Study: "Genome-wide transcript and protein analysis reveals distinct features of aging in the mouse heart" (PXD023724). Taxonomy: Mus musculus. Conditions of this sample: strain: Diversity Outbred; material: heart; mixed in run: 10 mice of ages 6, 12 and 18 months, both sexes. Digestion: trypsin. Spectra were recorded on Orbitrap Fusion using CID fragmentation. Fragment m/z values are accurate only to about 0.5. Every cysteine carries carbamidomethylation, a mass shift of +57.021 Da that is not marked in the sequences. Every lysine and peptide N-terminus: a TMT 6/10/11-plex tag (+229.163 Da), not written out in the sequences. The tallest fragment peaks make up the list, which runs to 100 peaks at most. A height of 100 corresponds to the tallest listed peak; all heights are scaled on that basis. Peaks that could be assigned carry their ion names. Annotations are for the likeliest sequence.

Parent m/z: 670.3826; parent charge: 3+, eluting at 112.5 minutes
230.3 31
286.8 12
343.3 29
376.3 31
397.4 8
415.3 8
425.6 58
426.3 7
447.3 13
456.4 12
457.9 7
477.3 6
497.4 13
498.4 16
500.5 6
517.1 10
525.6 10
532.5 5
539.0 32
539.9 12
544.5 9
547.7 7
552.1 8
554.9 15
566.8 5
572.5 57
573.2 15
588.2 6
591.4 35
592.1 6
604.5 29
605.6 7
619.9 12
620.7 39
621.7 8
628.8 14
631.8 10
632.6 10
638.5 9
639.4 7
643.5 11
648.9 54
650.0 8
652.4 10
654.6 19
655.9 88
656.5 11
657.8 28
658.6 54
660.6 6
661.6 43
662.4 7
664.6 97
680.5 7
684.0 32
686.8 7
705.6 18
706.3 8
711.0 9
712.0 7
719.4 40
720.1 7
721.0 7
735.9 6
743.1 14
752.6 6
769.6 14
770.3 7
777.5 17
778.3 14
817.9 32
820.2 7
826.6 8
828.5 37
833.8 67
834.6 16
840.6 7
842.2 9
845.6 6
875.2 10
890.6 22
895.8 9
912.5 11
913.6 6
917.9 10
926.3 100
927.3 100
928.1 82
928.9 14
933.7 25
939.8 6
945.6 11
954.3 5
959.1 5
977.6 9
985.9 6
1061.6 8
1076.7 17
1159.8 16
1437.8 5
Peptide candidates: no peptide assigned
Precursor neutral mass: 2008.126 Da